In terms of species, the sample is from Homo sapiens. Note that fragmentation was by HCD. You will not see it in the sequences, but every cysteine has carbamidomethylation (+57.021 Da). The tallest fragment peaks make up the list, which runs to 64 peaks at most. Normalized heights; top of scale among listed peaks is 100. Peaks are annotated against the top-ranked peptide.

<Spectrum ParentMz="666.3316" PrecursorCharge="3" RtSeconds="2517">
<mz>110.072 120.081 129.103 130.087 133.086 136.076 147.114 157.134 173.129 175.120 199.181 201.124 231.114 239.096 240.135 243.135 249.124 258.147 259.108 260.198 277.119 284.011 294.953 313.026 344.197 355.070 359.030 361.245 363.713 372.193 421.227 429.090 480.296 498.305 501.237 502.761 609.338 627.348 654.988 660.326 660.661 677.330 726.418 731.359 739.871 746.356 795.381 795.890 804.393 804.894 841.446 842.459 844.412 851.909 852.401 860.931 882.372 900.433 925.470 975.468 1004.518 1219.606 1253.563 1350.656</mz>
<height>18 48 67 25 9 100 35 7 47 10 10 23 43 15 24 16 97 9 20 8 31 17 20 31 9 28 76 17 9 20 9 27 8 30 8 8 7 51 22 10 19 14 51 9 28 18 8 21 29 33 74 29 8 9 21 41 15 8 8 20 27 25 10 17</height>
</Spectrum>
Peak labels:
immonium H: 110.072
immonium F: 120.081
y1-H2O: 129.103
y1-NH3: 130.087
immonium Y: 136.076
y1: 147.114
internal-EI: 243.135
a2: 249.124
b2-H2O: 259.108
y2: 260.198
b2: 277.119
y3: 361.245
y6^2: 363.713
y7^2: 421.227
y4-H2O: 480.296
y4: 498.305
b4-H2O: 501.237
y8^2: 502.761
y5-H2O: 609.338
y5: 627.348
precursor-H2O^3: 660.326
precursor-NH3^3: 660.661
y6: 726.418
y12-NH3^2: 731.359
y12^2: 739.871
y7: 841.446
y14^2: 860.931
y15-H2O^2: 925.470
b8-H2O: 975.468
y8: 1004.518
y10: 1219.606
b10-H2O: 1253.563
y11: 1350.656
Rank 1: Q(deam)FEIKMTNYDVEHTIK
ID confidence: about even, 40%
Competing matches: Q(deam)EFIKMTNYDVEHTIK - less likely, 35%
Precursor neutral mass: 1995.973 Da